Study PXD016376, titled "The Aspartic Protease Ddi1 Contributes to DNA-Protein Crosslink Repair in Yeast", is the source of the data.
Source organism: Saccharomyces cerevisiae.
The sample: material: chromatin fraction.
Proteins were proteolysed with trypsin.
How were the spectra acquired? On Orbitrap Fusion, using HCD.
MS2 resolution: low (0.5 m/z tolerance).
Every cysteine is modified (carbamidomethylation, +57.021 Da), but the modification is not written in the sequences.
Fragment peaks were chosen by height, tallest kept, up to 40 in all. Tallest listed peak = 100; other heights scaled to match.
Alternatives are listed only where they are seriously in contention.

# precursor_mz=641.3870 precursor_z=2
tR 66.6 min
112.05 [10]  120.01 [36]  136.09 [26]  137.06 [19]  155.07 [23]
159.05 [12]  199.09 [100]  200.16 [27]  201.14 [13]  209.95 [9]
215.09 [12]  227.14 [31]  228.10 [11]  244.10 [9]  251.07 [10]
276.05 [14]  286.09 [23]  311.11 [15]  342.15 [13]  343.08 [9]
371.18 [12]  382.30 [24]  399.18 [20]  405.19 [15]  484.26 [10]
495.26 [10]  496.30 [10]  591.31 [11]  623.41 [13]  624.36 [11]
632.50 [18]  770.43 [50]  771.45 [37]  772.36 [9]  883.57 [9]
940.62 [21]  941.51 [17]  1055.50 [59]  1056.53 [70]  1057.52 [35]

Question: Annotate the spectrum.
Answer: 155.07 is y1, 311.11 is y3, 382.30 is y4, 495.26 is y5, 623.41 is y6, 770.43 is y7, 883.57 is y8, 940.62 is y9, 1055.50 is y10, 227.14 is b2, 342.15 is b3, 399.18 is b4, 199.09 is a2, 371.18 is a4, 484.26 is a5, 632.50 is prec-H2O²⁺, 120.01 is imm F

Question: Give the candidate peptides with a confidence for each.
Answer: ILDGIFQIAGVK[+8.0142], very high, 99%

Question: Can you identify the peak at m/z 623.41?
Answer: m/z 623.41: y6, the last 6 residues (QIAGVK), charge 1+.

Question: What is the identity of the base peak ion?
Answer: That peak, m/z 199.09, is a2: the first 2 residues (IL), charge 1+, minus CO.

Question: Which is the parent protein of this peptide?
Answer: Histidine--tRNA ligase, mitochondrial (HTS1, P07263), residues 215 to 226.

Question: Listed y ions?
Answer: y1, y3, y4, y5, y6, y7, y8, y9 and y10.